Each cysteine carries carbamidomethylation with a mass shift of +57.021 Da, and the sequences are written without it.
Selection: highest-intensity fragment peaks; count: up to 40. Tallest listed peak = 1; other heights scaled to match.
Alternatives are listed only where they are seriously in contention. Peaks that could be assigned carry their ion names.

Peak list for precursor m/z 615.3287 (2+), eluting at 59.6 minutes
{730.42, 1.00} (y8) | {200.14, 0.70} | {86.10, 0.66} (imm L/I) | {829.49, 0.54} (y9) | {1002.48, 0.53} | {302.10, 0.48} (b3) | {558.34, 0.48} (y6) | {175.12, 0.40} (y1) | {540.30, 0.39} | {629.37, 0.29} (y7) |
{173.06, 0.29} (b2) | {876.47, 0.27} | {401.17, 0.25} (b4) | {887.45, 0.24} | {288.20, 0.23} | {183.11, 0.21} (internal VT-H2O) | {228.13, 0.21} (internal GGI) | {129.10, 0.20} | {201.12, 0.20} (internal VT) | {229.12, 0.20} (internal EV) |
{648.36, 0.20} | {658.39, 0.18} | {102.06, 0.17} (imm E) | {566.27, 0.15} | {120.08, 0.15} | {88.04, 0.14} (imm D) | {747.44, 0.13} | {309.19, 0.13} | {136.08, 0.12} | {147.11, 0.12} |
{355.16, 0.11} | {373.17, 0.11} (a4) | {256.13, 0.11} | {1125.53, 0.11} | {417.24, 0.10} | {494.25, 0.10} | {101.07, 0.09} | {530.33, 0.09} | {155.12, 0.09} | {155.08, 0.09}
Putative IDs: {"GDEVVTAGGIVGR": "almost certain"}
Formula: C51H88N16O19
Theoretical neutral mass: 1228.6412 Da
Matched intensity: 55%
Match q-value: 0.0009
Measured neutral mass: 1228.643 Da

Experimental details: The protease used was trypsin. Precursors were fragmented using HCD; instrument: Q Exactive Plus.